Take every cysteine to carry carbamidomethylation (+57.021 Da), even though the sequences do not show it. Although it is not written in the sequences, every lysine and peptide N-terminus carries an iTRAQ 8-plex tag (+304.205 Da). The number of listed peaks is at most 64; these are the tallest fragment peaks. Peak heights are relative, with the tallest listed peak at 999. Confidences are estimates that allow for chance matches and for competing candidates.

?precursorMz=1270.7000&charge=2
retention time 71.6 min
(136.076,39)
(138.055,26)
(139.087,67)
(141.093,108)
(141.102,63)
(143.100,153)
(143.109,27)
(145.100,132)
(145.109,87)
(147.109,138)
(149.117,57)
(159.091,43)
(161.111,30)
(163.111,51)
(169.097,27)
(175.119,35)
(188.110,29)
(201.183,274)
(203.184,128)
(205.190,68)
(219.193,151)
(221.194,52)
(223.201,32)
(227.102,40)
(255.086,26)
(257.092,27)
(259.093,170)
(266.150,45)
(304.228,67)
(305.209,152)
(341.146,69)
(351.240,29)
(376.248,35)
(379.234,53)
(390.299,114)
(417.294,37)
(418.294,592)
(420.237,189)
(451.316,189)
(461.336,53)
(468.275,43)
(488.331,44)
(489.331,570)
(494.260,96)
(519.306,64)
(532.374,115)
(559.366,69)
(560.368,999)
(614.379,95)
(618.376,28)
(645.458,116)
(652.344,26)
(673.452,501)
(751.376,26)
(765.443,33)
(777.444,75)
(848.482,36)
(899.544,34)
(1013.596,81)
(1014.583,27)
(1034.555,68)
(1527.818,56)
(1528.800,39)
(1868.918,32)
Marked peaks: 451.316 = y1, 614.379 = y2, 777.444 = y3, 848.482 = y4, 1034.555 = y5, 1527.818 = y10, 418.294 = b1, 489.331 = b2, 560.368 = b3, 673.452 = b4, 899.544 = b6, 1013.596 = b7, 390.299 = a1, 461.336 = a2, 532.374 = a3, 645.458 = a4, 141.102 = int. PA-CO, 169.097 = int. PA, 227.102 = int. PE, 266.150 = int. PPA, 341.146 = int. PEN, 379.234 = int. PPAI, 494.260 = int. PPAID, 136.076 = immonium Y, 159.091 = immonium W, 305.209 = intact tag
Match: LAALPENPPAIDWAYYK, 99%
Modified residues: only the fixed ones | Formula: C107[13C]14H182N26[15N]2O31 | Precursor error: -3.2 ppm | Share of listed intensity explained: 62% | Backbone bonds with an ion: 11 of 16 | Species: Homo sapiens | Observed mass: 2539.385 Da | Residues the ladder does not order: P5-E6, P8-D12

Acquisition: Sample source (organism): Homo sapiens. Sample details: material: uterosacral ligament connective tissue. Proteolysis was carried out with trypsin. The experiment used Q Exactive as its mass spectrometer.